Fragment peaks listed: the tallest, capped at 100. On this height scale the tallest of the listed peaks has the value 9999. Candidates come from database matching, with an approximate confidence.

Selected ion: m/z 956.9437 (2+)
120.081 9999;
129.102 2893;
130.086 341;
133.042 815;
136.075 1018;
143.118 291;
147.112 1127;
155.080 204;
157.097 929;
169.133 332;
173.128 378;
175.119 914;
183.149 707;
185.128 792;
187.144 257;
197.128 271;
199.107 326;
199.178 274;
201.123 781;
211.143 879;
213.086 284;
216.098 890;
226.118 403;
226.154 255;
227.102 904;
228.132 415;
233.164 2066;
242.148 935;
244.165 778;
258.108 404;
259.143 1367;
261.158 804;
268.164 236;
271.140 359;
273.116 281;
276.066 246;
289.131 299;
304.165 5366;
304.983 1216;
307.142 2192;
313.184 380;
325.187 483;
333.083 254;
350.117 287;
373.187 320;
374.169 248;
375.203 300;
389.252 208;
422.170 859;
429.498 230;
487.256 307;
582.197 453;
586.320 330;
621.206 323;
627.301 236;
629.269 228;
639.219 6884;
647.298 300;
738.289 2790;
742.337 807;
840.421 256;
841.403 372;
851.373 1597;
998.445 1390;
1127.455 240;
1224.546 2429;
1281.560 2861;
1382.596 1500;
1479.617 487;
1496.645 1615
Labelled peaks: y1 +K = 147.112, y2 +C[Carbamidomethyl] = 307.142, y3 +D = 422.170, y4 +C[Carbamidomethyl] = 582.197, y5 +G = 639.219, y6 +V = 738.289, y7 +L = 851.373, y8 +F = 998.445, y10 +PE = 1224.546, y11 +G = 1281.560, y12 +T = 1382.596, y13 +N = 1496.645, b2 +GV = 157.097, b3 +F = 304.165, y1-NH3 = 130.086, y2-H2O = 289.131, y5-H2O = 621.206, y13-NH3 = 1479.617, a2 = 129.102, internal GP = 155.080, internal PE-CO = 199.107, internal NT = 216.098, internal PE = 227.102, internal IN = 228.132, internal FI-CO = 233.164, internal FI = 261.158, internal NTG = 273.116, internal C[Carbamidomethyl]D = 276.066, internal GC[Carbamidomethyl]D = 333.083, internal PEF = 374.169, internal FIN = 375.203, internal PEFL = 487.256, internal PEFLV = 586.320, imm. F = 120.081, imm. C(cam) = 133.042
Sequences that fit:
  GVFINTGPEFLVGC[Carbamidomethyl]DC[Carbamidomethyl]K 0.99
Mods: carbamidomethylation on C14 and carbamidomethylation on C16; Molecular formula: C84H129N21O26S2; Monoisotopic mass: 1911.8859 Da; Mass error: -6.8 ppm; Intensity explained: 76%; Backbone bonds with an ion: 14 of 16; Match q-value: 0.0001; Protein: Histone-lysine N-methyltransferase SETDB1 (Setdb1, O88974); Species: Mus musculus; Observed mass: 1911.873 Da; Residues whose order the peaks leave open: G1-V2, P8-E9

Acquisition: Sample origin: Mus musculus. Recorded for this sample: material: male germ cells; fraction: fraction 3. Proteins were proteolysed with trypsin. Acquisition: HCD on Q Exactive HF.